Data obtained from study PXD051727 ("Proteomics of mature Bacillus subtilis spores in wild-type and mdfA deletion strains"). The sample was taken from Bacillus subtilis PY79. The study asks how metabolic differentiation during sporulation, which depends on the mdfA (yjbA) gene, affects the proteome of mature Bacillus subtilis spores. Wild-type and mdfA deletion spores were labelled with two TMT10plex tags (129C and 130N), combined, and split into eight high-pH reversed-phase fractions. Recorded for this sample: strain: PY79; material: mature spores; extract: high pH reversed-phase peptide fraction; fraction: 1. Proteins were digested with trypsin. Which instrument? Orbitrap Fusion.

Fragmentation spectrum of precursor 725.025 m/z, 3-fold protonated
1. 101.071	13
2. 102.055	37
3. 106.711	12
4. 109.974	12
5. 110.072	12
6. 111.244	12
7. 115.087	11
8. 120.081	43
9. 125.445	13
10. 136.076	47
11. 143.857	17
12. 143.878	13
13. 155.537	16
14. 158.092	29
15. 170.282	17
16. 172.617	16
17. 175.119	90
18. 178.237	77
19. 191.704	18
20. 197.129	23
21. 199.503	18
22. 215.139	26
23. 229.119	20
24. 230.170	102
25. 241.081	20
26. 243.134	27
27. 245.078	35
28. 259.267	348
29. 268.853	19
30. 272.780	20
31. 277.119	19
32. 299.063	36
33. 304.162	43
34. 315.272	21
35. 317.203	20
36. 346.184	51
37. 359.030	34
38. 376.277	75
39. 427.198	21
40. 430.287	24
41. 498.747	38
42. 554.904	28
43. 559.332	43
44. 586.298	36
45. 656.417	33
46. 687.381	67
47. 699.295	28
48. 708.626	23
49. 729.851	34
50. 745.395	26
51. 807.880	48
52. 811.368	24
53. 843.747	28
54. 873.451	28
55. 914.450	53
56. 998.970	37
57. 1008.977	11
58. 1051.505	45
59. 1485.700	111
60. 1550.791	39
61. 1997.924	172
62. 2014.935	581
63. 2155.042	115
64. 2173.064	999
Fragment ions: 2173.064 (prec); 1485.700 (y13); 230.170 (cleaved tag); 175.119 (y1); 687.381 (y6); 346.184 (y3); 807.880 (y14++); 559.332 (b3); 120.081 (imm(F)); 102.055 (imm(E)); 586.298 (y10++); 158.092 (y1-NH3); 873.451 (b6); 745.395 (b5); 430.287 (b2); 317.203 (b1); 101.071 (imm(Q))
Possible sequences:
* (tmt)-SLEEGQEVSFEIVEGNR, carrying a sodium ion in place of a proton (+21.982 Da) at an undetermined site: 40%
Observed mass: 2172.053 Da